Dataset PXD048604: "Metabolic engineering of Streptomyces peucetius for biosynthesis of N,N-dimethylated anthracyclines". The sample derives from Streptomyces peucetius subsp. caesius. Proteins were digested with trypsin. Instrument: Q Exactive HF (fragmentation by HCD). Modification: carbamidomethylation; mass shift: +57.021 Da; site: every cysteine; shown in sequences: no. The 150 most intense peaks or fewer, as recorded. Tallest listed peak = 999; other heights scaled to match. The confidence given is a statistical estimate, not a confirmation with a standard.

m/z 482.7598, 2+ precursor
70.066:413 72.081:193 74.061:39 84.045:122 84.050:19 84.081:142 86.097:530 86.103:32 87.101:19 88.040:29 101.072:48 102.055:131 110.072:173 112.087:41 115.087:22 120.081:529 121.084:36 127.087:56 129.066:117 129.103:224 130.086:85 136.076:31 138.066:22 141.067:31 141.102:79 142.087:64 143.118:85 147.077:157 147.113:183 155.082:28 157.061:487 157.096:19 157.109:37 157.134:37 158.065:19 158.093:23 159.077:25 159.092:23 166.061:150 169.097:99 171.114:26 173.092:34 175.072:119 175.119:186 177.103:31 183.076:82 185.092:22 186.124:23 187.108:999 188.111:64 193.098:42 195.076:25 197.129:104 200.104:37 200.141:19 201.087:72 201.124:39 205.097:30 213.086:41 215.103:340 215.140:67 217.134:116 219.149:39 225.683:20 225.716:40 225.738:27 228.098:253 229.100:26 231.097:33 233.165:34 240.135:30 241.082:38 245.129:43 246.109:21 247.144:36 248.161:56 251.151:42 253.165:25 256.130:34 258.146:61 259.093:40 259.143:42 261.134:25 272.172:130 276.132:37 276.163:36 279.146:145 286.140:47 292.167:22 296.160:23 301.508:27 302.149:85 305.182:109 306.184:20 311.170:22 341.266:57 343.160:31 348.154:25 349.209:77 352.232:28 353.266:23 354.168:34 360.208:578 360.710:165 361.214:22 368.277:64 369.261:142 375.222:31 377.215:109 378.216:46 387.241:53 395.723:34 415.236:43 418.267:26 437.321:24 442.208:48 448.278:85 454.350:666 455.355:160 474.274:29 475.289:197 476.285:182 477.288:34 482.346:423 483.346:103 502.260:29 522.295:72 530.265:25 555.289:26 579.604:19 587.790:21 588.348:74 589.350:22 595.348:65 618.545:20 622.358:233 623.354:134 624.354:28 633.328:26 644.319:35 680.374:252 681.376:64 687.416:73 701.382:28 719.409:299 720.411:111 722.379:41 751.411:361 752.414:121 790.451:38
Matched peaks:
  360.208 y7^2
  86.097 imm. L/I
  120.081 imm. F
  157.061 b2-H2O
  70.066 imm. P
  719.409 y7
  228.098 b3-H2O
  622.358 y6
  129.103 y1-H2O
  475.289 y5
  147.113 y1
  360.710 y7^2 13C
  147.077 a2
  84.081 imm. K-NH3
  175.072 b2
  720.411 y7 13C
  305.182 y3
  130.086 y1-NH3
  302.149 int PFG
  258.146 int GLS
  415.236 int PFGL
  201.124 y2-NH3
  790.451 y8
  121.084 imm. F 13C
  395.723 y8^2
  256.130 int SAP
  343.160 b4
  240.135 int GLS-H2O
  229.100 b3-H2O 13C
  418.267 y4
  361.214 y7^2 13C2
  246.109 b3
  306.184 y3 13C
  200.141 y2-H2O
  87.101 imm. L/I 13C
Proposed sequence: SSAPFGLSAK
Probability: 99%
Modified residues: none
Molecular formula: C43H69N11O14
Calculated mass: 963.5025 Da
Intensity explained: 37%
Bonds covered: 7 of 9
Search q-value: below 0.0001